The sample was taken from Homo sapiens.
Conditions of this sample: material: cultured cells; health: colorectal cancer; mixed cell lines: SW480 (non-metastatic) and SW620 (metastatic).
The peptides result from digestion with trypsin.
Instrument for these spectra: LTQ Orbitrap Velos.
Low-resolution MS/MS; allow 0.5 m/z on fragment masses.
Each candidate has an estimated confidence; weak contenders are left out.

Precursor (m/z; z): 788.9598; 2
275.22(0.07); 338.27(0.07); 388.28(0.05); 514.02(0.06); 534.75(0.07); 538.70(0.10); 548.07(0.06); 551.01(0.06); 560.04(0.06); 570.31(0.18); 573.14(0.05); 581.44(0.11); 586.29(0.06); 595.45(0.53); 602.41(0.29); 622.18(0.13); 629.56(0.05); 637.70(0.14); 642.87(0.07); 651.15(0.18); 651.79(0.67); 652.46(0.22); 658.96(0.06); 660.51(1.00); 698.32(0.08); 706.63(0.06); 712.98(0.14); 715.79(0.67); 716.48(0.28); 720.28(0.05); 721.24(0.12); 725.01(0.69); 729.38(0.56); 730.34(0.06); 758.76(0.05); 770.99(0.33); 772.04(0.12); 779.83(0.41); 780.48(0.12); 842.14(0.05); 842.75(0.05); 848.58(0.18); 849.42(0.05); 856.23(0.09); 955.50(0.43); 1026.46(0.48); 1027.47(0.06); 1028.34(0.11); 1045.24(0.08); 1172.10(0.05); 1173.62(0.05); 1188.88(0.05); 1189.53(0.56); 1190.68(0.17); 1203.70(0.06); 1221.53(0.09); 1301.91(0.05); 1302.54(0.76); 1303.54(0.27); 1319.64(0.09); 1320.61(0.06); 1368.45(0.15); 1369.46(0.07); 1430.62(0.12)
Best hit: KEERADLIAYLKK
Certainty: 0.99
PTMs: none; Precursor mass error: +4.2 ppm; Explained intensity: 65%; Backbone bonds with an ion: 8 of 12; Protein: Cytochrome c (CYCS, P99999); Residues: 89-101
Fragment ions: 275.22 y2; 388.28 y3; 622.18 y5; 848.58 y7; 1319.64 y11; 660.51 y11²⁺; 725.01 y12²⁺; 729.38 b6; 955.50 b8; 1026.46 b9; 1189.53 b10; 595.45 b10²⁺; 1302.54 b11; 651.79 b11²⁺; 1430.62 b12; 1173.62 y10-NH3; 586.29 a5; 715.79 b12²⁺ or y12-H2O²⁺; 779.83 precursor-H2O²⁺; 730.34 b6 iso1; 849.42 y7 iso1; 1027.47 b9 iso1; 1303.54 b11 iso1; 1320.61 y11 iso1